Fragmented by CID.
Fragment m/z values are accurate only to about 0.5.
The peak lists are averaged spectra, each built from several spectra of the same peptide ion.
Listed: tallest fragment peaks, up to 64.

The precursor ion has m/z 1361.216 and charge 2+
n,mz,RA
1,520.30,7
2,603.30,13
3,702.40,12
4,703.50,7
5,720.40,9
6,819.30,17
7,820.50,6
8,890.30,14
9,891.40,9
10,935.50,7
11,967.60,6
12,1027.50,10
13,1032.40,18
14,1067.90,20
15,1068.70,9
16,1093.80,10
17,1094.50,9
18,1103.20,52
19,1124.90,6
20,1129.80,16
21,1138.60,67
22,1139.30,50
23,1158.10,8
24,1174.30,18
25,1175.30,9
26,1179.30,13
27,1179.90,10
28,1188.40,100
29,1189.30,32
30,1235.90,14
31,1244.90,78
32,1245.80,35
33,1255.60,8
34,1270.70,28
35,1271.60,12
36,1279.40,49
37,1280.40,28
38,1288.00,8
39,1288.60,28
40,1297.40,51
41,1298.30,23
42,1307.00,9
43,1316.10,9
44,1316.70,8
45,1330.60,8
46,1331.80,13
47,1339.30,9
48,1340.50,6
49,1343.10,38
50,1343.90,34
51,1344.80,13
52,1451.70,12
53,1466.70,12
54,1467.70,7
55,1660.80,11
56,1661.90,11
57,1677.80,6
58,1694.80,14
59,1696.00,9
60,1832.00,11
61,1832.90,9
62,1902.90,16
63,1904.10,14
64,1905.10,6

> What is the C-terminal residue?
It is lysine (K).

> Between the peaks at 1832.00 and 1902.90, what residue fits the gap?
For a gap of 70.90, the match is alanine (A), with residue mass 71.04.

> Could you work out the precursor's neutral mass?
2720.417 Da, i.e. (m/z − 1.00728) × 2.

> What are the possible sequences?
Q[-17.0265]GTHITVVAHSRPVGHC[+57.0215]LEAAAVLSK (99%)

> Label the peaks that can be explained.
[(1188.40, "b23²⁺"), (1244.90, "b24²⁺"), (1138.60, "b22²⁺"), (1103.20, "b21²⁺"), (1270.70, "b12"), (819.30, "b8"), (1902.90, "y18"), (890.30, "b9"), (1694.80, "y16"), (1904.10, "y18 13C"), (603.30, "b6-H2O"), (1271.60, "b12 13C"), (702.40, "b7-H2O"), (1451.70, "y14"), (1466.70, "b14"), (1660.80, "b16"), (1832.00, "y17"), (1661.90, "b16 13C"), (1027.50, "b10"), (720.40, "b7"), (1832.90, "y17 13C"), (1696.00, "y16 13C"), (891.40, "b9 13C"), (1255.60, "y12"), (1288.00, "b25²⁺"), (1158.10, "y22²⁺"), (520.30, "b5"), (1467.70, "b14 13C"), (703.50, "b7-H2O 13C"), (1677.80, "y16-NH3"), (967.60, "b18²⁺")]

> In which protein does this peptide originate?
Pyruvate dehydrogenase E1 component subunit beta, mitochondrial (Pdhb, P49432), residues 233 to 258.

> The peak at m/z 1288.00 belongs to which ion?
At m/z 1288.00 the ion is b25²⁺, which denotes the first 25 residues (QGTHITVVAHSRPVGHCLEAAAVLS), charge 2+.

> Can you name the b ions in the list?
b5, b7, b8, b9, b10, b12, b14, b16, b18, b21, b22, b23, b24 and b25.